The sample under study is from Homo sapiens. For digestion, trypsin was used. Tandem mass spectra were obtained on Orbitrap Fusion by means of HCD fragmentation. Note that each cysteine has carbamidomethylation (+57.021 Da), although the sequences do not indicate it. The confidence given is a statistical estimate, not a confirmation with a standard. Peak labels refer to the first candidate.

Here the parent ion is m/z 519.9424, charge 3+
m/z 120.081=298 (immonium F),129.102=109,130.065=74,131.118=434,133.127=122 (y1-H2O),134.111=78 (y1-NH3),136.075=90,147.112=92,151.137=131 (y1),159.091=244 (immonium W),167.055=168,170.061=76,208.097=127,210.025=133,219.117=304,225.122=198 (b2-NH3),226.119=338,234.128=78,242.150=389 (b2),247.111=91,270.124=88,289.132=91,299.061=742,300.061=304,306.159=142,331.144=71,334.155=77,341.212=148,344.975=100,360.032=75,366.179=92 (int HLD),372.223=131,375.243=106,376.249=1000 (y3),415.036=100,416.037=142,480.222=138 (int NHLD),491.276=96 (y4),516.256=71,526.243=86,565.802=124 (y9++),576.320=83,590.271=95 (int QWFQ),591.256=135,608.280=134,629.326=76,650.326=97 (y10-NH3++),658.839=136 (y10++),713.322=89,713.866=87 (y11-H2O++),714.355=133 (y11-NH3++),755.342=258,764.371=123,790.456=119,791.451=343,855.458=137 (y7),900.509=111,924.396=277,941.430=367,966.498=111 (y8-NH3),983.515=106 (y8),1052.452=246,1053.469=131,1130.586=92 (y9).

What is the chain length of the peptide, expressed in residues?
Number of residues: 12.

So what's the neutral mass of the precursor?
With 1.00728 as the proton mass, (m/z − 1.00728) × 3 = 1556.805 Da.

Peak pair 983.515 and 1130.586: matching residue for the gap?
Spacing 147.071 -> phenylalanine (F), residue mass 147.068.

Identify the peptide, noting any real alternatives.
LQWFQNHLDPQK(+4)
Confidence: 99%

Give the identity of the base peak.
mz=376.249; ion=y3; description=the last 3 residues (PQK), charge 1+

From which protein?
Translation machinery-associated protein 16 (TMA16, Q96EY4), residues 55 to 66.

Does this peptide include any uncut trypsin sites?
None were missed.

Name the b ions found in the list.
b2.